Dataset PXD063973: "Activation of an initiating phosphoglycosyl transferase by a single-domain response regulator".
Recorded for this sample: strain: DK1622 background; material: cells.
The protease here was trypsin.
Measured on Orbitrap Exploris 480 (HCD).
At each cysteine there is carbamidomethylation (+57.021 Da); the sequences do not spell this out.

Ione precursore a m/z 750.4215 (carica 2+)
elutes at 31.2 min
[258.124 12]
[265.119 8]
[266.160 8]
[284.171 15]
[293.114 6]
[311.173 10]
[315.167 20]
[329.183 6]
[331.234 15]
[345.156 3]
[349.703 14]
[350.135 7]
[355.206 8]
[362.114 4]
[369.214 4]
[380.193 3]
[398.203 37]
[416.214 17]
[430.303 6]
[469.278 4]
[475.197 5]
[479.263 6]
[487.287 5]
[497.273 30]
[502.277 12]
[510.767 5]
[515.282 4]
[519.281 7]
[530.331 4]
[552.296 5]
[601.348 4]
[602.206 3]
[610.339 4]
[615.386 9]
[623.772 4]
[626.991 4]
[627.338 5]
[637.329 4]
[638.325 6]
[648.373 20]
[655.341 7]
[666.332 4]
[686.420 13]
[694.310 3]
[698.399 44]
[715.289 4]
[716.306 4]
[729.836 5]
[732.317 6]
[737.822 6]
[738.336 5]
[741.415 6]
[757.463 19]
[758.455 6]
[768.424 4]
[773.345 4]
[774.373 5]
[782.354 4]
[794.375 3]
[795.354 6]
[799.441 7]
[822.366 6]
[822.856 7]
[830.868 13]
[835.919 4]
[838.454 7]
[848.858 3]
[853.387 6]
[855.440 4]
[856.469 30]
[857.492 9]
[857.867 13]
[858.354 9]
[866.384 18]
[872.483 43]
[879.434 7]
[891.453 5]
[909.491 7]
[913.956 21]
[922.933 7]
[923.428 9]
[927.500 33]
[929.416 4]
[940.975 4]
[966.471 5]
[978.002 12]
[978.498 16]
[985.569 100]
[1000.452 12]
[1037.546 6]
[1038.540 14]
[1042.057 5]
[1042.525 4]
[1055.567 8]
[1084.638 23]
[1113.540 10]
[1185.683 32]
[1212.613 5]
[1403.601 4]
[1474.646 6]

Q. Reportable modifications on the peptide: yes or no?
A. Nope.

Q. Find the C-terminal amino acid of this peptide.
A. The residue is lysine (K).

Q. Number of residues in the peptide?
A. Length: 15 residues.

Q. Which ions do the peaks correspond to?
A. 331.234 (y3 +IAK); 430.303 (y4 +V); 615.386 (y6 +NA); 686.420 (y7 +A); 757.463 (y8 +A); 872.483 (y9 +D); 985.569 (y10 +L); 1084.638 (y11 +V); 1185.683 (y12 +T); 315.167 (b3 +SVQ); 416.214 (b4 +T); 515.282 (b5 +V); 648.373 (y13-H2O(2+)); 698.399 (y14-NH3(2+)); 398.203 (b4-H2O); 497.273 (b5-H2O); 487.287 (a5); 741.415 (parent-H2O(2+)); 311.173 (int VQT-H2O); 329.183 (int VQT)

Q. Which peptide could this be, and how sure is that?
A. SVQTVLDAANAVIAK - 99%
Probably mixed in: WASCNIFSTQDHAAAALVQAGTPVFAHK/4 at m/z 750.37, with 258.124 (b2); 284.171 (y2); 345.156 (b3); 502.277 (y4); 601.348 (y5); 732.317 (b6); 799.441 (y7); 856.469 (y8); 927.500 (y9); 1055.567 (y10)